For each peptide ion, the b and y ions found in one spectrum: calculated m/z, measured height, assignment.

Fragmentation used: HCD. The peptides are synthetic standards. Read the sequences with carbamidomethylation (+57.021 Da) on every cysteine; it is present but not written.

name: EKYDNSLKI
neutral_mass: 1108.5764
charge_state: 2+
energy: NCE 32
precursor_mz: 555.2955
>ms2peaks
132.102 ... 0.320 = y(1) / 258.145 ... 0.100 = b(2) / 260.197 ... 0.730 = y(2) / 373.281 ... 0.090 = y(3) / 421.208 ... 0.100 = b(3) / 460.313 ... 0.100 = y(4) /
489.748 ... 0.260 = b(8)^2 / 490.774 ... 0.180 = y(8)^2 / 536.235 ... 0.080 = b(4) / 574.356 ... 0.150 = y(5) / 689.383 ... 0.280 = y(6) / 850.394 ... 0.170 = b(7) /
852.446 ... 1.000 = y(7) / 978.489 ... 0.150 = b(8)

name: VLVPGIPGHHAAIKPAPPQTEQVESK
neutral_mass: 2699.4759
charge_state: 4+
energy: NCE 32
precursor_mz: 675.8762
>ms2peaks
147.113 ... 0.030 = y(1) / 213.160 ... 1.000 = b(2) / 234.145 ... 0.140 = y(2) / 312.228 ... 0.090 = b(3) / 363.187 ... 0.030 = y(3) / 462.256 ... 0.030 = y(4) /
523.262 ... 0.040 = y(9)^2 / 571.788 ... 0.650 = y(10)^2 / 590.314 ... 0.030 = y(5) / 610.995 ... 0.030 = y(17)^3 / 655.833 ... 0.070 = y(12)^2 / 656.681 ... 0.010 = y(18)^3 /
708.039 ... 0.270 = y(20)^3 / 719.357 ... 0.020 = y(6) / 719.880 ... 0.030 = y(13)^2 / 745.734 ... 0.020 = y(21)^3 / 764.741 ... 0.030 = y(22)^3 / 797.092 ... 0.420 = y(23)^3 /
811.941 ... 0.020 = y(15)^2 / 820.405 ... 0.050 = y(7) / 830.115 ... 0.030 = y(24)^3 / 847.460 ... 0.040 = y(16)^2 / 915.989 ... 0.040 = y(17)^2 / 948.463 ... 0.020 = y(8) /
984.518 ... 0.010 = y(18)^2 / 1013.029 ... 0.010 = y(19)^2 / 1045.516 ... 0.110 = y(9) / 1061.556 ... 0.150 = y(20)^2 / 1142.569 ... 0.150 = y(10) / 1213.606 ... 0.020 = y(11) /
1310.659 ... 0.110 = y(12)

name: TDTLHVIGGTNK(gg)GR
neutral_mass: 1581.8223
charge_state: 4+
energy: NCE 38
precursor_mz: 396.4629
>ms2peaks
175.119 ... 0.350 = y(1) / 217.082 ... 0.210 = b(2) / 232.140 ... 1.000 = y(2) / 284.640 ... 0.020 = b(5)^2 / 318.130 ... 0.050 = b(3) / 345.188 ... 0.050 = y(5)^2 /
474.278 ... 0.390 = y(3) / 568.273 ... 0.150 = b(5) / 588.321 ... 0.220 = y(4) / 667.341 ... 0.100 = b(6) / 689.369 ... 0.260 = y(5) / 746.390 ... 0.260 = y(6) /
780.425 ... 0.030 = b(7) / 803.412 ... 0.180 = y(7) / 916.496 ... 0.070 = y(8) / 1015.564 ... 0.040 = y(9)

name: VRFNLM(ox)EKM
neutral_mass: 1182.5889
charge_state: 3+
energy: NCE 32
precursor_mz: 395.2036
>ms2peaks
150.058 ... 0.110 = y(1) / 256.177 ... 0.170 = b(2) / 259.148 ... 0.040 = b(4)^2 / 278.153 ... 0.230 = y(2) / 334.161 ... 0.020 = y(5)^2 / 403.245 ... 0.100 = b(3) /
407.196 ... 0.110 = y(3) / 517.288 ... 1.000 = b(4) / 542.768 ... 0.020 = y(8)^2 / 554.231 ... 0.230 = y(4) / 630.372 ... 0.180 = b(5) / 667.315 ... 0.020 = y(5)

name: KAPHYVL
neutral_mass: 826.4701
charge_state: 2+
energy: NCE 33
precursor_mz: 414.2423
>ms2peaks
132.102 ... 1.000 = y(1) / 200.139 ... 0.429 = b(2) / 217.629 ... 0.143 = b(4)^2 / 231.170 ... 0.286 = y(2) / 299.161 ... 0.214 = b(5)^2 / 348.695 ... 0.143 = b(6)^2 /
434.251 ... 0.929 = b(4) / 531.293 ... 0.429 = y(4) / 597.314 ... 0.357 = b(5) / 628.345 ... 0.786 = y(5) / 696.383 ... 0.143 = b(6)

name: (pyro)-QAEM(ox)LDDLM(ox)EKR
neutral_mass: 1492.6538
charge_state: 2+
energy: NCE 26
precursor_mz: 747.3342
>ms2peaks
175.119 ... 0.290 = y(1) / 183.076 ... 0.040 = b(2) / 303.214 ... 0.370 = y(2) / 312.119 ... 0.270 = b(3) / 404.205 ... 0.040 = y(6)^2 / 432.257 ... 0.160 = y(3) /
459.154 ... 1.000 = b(4) / 461.719 ... 0.050 = y(7)^2 / 518.261 ... 0.100 = y(8)^2 / 572.238 ... 0.160 = b(5) / 579.292 ... 0.180 = y(4) / 591.778 ... 0.360 = y(9)^2 /
656.300 ... 0.130 = y(10)^2 / 687.265 ... 0.200 = b(6) / 691.818 ... 0.030 = y(11)^2 / 692.376 ... 0.350 = y(5) / 802.292 ... 0.230 = b(7) / 807.403 ... 0.450 = y(6) /
915.376 ... 0.050 = b(8) / 922.430 ... 0.570 = y(7) / 1035.514 ... 0.330 = y(8) / 1062.412 ... 0.020 = b(9) / 1182.549 ... 0.020 = y(9)

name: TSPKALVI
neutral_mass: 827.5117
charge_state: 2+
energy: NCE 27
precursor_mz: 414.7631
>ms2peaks
132.102 ... 1.000 = y(1) / 189.087 ... 0.720 = b(2) / 231.170 ... 0.150 = y(2) / 320.723 ... 0.450 = y(6)^2 / 414.235 ... 0.110 = b(4) / 415.292 ... 0.320 = y(4) /
485.272 ... 0.110 = b(5) / 543.386 ... 0.060 = y(5) / 598.356 ... 0.540 = b(6) / 640.439 ... 0.840 = y(6) / 697.424 ... 0.300 = b(7)

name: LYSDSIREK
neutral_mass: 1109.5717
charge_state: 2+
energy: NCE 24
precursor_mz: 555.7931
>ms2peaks
147.113 ... 0.040 = y(1) / 276.155 ... 0.020 = y(2) / 277.155 ... 0.340 = b(2) / 364.187 ... 0.060 = b(3) / 417.719 ... 0.260 = y(7)^2 / 418.219 ... 0.080 = b(7)^2 /
432.257 ... 0.040 = y(3) / 479.214 ... 0.050 = b(4) / 499.251 ... 0.330 = y(8)^2 / 545.341 ... 0.040 = y(4) / 632.373 ... 0.150 = y(5) / 747.400 ... 0.130 = y(6) /
834.432 ... 1.000 = y(7) / 835.431 ... 0.360 = b(7) / 964.473 ... 0.040 = b(8) / 997.495 ... 0.110 = y(8)

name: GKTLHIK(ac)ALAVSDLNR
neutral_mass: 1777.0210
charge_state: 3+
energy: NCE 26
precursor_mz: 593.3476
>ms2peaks
175.119 ... 0.030 = y(1) / 186.124 ... 0.080 = b(2) / 352.190 ... 0.090 = y(6)^2 / 402.246 ... 0.160 = y(3) / 410.756 ... 0.200 = b(7)^2 / 446.274 ... 0.500 = b(8)^2 /
502.816 ... 0.580 = b(9)^2 / 517.273 ... 0.170 = y(4) / 537.314 ... 0.090 = b(5) / 538.335 ... 0.830 = b(10)^2 / 587.869 ... 0.300 = b(11)^2 / 604.305 ... 1.000 = y(5) /
631.385 ... 0.090 = b(12)^2 / 650.398 ... 0.070 = b(6) / 689.894 ... 0.070 = y(12)^2 / 703.373 ... 0.760 = y(6) / 774.410 ... 0.650 = y(7) / 796.960 ... 0.300 = y(14)^2 /
820.504 ... 0.040 = b(7) / 887.495 ... 0.180 = y(8) / 891.541 ... 0.230 = b(8) / 958.532 ... 0.190 = y(9) / 1004.625 ... 0.110 = b(9) / 1075.662 ... 0.240 = b(10)

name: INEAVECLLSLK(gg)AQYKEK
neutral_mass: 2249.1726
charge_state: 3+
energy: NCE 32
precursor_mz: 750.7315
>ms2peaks
147.113 ... 0.190 = y(1) / 228.134 ... 0.960 = b(2) / 276.155 ... 0.260 = y(2) / 357.177 ... 0.440 = b(3) / 404.250 ... 0.290 = y(3) / 428.214 ... 0.160 = b(4) /
561.319 ... 0.090 = y(8)^2 / 567.314 ... 0.430 = y(4) / 604.835 ... 0.230 = y(9)^2 / 656.325 ... 0.110 = b(6) / 661.377 ... 0.180 = y(10)^2 / 695.372 ... 0.280 = y(5) /
717.919 ... 0.170 = y(11)^2 / 766.409 ... 0.750 = y(6) / 797.935 ... 0.380 = y(12)^2 / 816.356 ... 0.090 = b(7) / 862.456 ... 0.740 = y(13)^2 / 911.990 ... 0.620 = y(14)^2 /
947.509 ... 0.440 = y(15)^2 / 1008.547 ... 0.620 = y(7) / 1012.030 ... 0.490 = y(16)^2 / 1069.052 ... 0.370 = y(17)^2 / 1121.631 ... 0.390 = y(8) / 1208.663 ... 1.000 = y(9) /
1321.747 ... 0.580 = y(10) / 1434.832 ... 0.280 = y(11) / 1594.862 ... 0.140 = y(12) / 1723.905 ... 0.090 = y(13)